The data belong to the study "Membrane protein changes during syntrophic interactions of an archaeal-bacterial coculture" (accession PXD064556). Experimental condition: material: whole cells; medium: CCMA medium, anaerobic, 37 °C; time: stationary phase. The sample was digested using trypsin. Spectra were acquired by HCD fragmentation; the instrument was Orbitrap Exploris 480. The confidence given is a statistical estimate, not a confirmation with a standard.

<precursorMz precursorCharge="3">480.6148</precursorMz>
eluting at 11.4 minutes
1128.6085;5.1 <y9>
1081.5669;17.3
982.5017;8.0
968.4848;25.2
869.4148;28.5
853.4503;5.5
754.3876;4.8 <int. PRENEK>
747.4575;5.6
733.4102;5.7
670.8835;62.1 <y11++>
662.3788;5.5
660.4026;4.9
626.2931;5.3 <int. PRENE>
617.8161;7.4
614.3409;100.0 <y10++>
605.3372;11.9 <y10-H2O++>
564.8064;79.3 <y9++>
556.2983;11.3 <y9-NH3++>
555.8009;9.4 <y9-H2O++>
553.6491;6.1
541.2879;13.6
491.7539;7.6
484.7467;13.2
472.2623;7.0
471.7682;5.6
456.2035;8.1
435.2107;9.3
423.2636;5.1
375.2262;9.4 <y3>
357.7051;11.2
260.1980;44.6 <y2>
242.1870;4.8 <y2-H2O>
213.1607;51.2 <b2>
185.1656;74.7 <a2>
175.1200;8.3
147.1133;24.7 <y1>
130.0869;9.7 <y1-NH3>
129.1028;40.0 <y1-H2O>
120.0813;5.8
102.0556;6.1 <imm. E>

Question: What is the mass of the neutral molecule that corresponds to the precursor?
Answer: 1438.823 Da; that is (m/z − 1.00728) times 3.

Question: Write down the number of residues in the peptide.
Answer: 12 amino acid residues.

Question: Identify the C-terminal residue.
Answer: Lysine, symbol K.

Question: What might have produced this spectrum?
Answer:
1. VLVPRENEKDLK: 0.99

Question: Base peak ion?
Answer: m/z 614.3409 is identified as y10++, representing the last 10 residues (VPRENEKDLK), charge 2+.

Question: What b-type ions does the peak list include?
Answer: b2.